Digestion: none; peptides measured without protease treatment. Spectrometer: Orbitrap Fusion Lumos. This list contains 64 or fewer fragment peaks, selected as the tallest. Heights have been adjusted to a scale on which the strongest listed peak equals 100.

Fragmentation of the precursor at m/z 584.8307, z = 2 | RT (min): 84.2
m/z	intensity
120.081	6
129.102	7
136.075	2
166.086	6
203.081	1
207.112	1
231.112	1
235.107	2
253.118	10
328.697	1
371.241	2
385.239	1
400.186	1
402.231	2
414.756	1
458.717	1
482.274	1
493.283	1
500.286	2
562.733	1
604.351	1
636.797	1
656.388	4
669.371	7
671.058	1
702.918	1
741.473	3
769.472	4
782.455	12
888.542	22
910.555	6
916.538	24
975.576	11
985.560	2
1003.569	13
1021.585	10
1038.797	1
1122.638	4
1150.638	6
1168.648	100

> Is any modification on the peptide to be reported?
Yes, it bears cyclisation to pyroglutamate on the N-terminus.

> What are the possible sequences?
(pyro)-QFKLRIFSF (99%)

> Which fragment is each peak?
immonium F	120.081
y1	166.086
a2	231.112
y2-H2O	235.107
y2	253.118
b5²⁺	328.697
b6²⁺	385.239
y3	400.186
b4-H2O	482.274
b8-H2O²⁺	493.283
b4	500.286
b5	656.388
y5	669.371
a6	741.473
b6	769.472
y6	782.455
a7	888.542
y7	910.555
b7	916.538
a8	975.576
b8-H2O	985.560
b8	1003.569
precursor	1168.648

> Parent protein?
Uromodulin-like 1 (UMODL1, Q5DID0), residues 1197 to 1205.

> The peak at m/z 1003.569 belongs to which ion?
Peak at m/z 1003.569, assigned b8: the first 8 residues (QFKLRIFS), charge 1+.

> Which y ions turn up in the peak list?
y1, y2, y3, y5, y6 and y7.